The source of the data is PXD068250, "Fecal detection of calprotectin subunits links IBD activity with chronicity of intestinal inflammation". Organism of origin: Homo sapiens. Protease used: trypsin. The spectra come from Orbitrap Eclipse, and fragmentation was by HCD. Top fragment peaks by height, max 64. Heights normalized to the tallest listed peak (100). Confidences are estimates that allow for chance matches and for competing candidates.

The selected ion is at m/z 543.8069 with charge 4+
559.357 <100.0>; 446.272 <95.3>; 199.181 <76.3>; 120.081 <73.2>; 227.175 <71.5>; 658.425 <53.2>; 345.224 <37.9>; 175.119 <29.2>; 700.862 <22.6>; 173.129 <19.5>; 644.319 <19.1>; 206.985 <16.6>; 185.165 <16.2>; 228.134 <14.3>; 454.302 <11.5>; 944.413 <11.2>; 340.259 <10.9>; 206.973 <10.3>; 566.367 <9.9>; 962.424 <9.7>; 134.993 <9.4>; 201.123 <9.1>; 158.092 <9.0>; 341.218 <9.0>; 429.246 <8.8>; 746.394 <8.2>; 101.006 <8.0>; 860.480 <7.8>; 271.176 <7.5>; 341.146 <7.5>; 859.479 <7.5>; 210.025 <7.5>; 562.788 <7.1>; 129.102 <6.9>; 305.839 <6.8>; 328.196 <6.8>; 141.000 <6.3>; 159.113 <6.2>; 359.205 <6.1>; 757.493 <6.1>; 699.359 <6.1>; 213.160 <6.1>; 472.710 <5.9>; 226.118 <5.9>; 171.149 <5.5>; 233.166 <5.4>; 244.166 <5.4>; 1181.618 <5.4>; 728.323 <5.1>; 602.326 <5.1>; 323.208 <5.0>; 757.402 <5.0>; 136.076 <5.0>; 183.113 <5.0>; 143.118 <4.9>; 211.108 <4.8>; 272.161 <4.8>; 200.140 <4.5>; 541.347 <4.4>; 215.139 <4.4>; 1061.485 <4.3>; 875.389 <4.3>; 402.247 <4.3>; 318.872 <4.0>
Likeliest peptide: ILLNPQDKDGSFSVVITGLR
Assignment confidence: high
Modifications: none
Chemical formula: C97H162N26O30
Backbone bonds with an ion: 10 of 19
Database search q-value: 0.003
Protein's organism: Homo sapiens
Neutral mass: 2171.198 Da
Annotated peaks: 559.357 y5; 446.272 y4; 199.181 a2; 120.081 F immonium; 227.175 b2; 658.425 y6; 345.224 y3; 175.119 y1; 185.165 int. VI-CO; 228.134 int. LN; 454.302 b4; 340.259 b3; 158.092 y1-NH3; 341.218 int. LLN; 429.246 y4-NH3; 271.176 y2-NH3; 341.146 int. PQD; 328.196 y3-NH3; 757.493 y7; 699.359 b13-H2O 2+; 213.160 int. VI; 226.118 int. PQ; 1181.618 b11; 272.161 int. ITG; 200.140 int. LN-CO; 541.347 y5-H2O; 215.139 int. IT